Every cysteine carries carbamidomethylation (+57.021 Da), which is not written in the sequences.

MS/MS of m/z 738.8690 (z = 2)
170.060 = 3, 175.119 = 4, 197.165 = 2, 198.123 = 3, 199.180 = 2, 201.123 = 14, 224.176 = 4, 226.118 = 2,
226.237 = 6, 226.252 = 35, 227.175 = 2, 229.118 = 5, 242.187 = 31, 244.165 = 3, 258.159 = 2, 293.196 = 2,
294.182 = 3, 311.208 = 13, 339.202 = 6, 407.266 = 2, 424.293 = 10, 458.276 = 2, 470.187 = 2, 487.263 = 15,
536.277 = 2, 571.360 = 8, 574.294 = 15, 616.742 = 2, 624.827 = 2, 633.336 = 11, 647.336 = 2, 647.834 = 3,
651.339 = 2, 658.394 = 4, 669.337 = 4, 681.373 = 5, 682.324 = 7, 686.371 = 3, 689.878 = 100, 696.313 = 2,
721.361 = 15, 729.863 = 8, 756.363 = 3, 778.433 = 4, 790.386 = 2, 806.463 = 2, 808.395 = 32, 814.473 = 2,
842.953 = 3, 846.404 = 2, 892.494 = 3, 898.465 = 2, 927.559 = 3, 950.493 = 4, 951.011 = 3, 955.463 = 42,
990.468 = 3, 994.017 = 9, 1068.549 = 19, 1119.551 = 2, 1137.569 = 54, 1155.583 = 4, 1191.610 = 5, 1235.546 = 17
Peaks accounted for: 175.119 y1, 487.263 y5, 574.294 y6, 721.361 y7, 808.395 y8, 955.463 y9, 1068.549 y10, 1235.546 y11, 682.324 y12^2, 242.187 b2, 669.337 b5, 756.363 b6, 990.468 b8, 790.386 y8-H2O, 1137.569 y11-H3PO4, 633.336 y12-H3PO4^2, 224.176 b2-H2O, 311.208 b3-H3PO4, 424.293 b4-H3PO4, 571.360 b5-H3PO4, 658.394 b6-H3PO4, 892.494 b8-H3PO4, 689.878 parent-H3PO4^2, 729.863 parent-H2O^2
Proposed peptide: IKS[Phospho]IFSFSPASGR (prob. 0.99)
Mods: phosphorylation on S3; Elemental formula: C64H102N17O21P; Monoisotopic mass: 1475.7174 Da; Mass error: +4.1 ppm; Matched intensity: 72%; Bonds covered: 9 of 12; Residues whose order the peaks leave open: P9-G12

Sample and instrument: Sample organism: Arabidopsis thaliana. Sample details: strain: Col-0; genotype: wild type; material: root; treatment: abscisic acid (ABA); dose: 50 µM; time: 0 min; extract: phosphopeptide enrichment (HAMMOC). Proteins were subjected to digestion with trypsin. The instrument was Q Exactive, and the fragmentation method was HCD.